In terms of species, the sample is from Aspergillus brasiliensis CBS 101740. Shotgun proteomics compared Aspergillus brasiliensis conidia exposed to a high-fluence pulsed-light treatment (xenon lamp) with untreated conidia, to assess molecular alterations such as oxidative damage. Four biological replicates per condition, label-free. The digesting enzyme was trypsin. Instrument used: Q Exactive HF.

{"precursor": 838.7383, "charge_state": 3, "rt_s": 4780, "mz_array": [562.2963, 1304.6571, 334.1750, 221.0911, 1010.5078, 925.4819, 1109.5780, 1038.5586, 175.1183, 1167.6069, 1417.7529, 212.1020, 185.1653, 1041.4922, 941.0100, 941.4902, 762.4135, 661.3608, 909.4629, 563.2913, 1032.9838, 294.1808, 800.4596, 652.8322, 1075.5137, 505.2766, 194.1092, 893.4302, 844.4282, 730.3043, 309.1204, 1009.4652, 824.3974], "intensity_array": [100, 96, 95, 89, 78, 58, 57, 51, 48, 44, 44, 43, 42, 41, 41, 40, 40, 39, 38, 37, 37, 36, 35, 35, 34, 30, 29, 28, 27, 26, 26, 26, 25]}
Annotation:
* 562.30 = y(5)
* 1304.66 = y(11)
* 334.18 = b(3)
* 221.09 = b(2)
* 925.48 = y(8)
* 1038.56 = y(9)
* 1167.61 = y(10)
* 1417.75 = y(12)
* 212.10 = int(PN)
* 1041.49 = y(17)++
* 762.41 = y(7)
* 661.36 = y(6)
* 1032.98 = y(17)-NH3++
* 294.18 = y(2)
* 652.83 = y(11)++
* 505.28 = y(4)
Peptide candidates:
1. YGIVC[Carbamidomethyl]M[Oxidation]EDLIHEIYTVGPNFK (prob. 99%)
Modifications: carbamidomethylation on C5 and oxidation on M6; Chemical formula: C114H172N26O34S2; Monoisotopic mass: 2513.1971 Da; Mass error: -1.6 ppm; Share of listed intensity explained: 58%; Bond coverage: 13 of 20; Protein's organism: Aspergillus brasiliensis; Order not fixed by the main ion series: Y1-G2, C5-L9, P18-N19, F20-K21